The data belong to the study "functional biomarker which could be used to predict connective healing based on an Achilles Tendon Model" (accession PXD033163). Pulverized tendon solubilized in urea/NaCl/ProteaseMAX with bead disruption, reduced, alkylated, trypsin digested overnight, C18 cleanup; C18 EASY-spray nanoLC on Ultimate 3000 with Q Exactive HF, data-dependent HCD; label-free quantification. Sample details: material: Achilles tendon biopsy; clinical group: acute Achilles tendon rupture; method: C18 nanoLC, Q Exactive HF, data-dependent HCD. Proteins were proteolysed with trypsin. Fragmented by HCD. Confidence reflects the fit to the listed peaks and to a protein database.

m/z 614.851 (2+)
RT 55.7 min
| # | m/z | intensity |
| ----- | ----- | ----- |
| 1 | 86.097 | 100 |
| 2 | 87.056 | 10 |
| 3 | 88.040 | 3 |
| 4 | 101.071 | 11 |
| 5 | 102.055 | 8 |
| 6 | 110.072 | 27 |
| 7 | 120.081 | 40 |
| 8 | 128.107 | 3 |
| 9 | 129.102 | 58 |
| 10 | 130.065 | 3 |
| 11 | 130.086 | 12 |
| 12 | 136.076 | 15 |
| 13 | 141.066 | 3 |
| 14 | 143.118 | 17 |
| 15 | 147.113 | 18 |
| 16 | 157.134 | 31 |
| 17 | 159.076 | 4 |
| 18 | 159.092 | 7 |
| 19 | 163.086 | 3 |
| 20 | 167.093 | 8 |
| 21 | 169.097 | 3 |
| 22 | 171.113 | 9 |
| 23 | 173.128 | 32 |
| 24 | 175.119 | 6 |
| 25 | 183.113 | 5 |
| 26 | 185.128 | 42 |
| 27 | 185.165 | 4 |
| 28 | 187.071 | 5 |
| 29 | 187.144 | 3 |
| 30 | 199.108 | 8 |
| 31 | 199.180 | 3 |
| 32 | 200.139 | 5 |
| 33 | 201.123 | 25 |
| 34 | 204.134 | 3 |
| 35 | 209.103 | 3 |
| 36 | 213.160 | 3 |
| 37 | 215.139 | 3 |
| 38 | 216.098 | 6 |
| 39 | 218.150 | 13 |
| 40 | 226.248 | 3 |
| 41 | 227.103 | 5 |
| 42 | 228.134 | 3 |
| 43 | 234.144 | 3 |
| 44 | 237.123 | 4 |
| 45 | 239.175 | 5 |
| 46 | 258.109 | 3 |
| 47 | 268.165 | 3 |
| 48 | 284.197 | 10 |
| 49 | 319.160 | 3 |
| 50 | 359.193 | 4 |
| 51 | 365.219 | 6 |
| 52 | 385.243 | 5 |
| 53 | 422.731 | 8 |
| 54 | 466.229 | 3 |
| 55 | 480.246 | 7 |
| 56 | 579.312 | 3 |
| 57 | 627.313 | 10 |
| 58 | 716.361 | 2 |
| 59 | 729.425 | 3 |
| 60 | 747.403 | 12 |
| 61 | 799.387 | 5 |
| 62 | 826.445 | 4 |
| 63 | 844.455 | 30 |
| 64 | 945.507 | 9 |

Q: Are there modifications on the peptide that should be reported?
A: None to report.

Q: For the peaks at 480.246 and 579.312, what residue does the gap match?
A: The step is 99.066; valine (V) has residue mass 99.068 and matches it.

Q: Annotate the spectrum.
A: 86.097: imm. L/I; 88.040: imm. D; 120.081: imm. F; 129.102: y1-H2O; 130.086: y1-NH3; 143.118: int. AV-CO; 147.113: y1; 157.134: a2; 159.076: int. DA-CO; 169.097: int. PA; 171.113: int. AV; 185.128: b2; 185.165: int. LV-CO; 187.071: int. DA; 199.108: int. TP; 200.139: y2-H2O; 201.123: y2-NH3; 213.160: int. LV; 218.150: y2; 268.165: int. PAV; 284.197: b3; 365.219: int. PPAV; 385.243: b4; 422.731: y8++; 480.246: y4; 579.312: y5; 627.313: int. PPAVFD; 747.403: y7; 826.445: y8-H2O; 844.455: y8; 945.507: y9

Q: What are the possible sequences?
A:
1. ALVTPPAVFDAK | 99%

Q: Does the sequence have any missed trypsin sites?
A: Count: 0.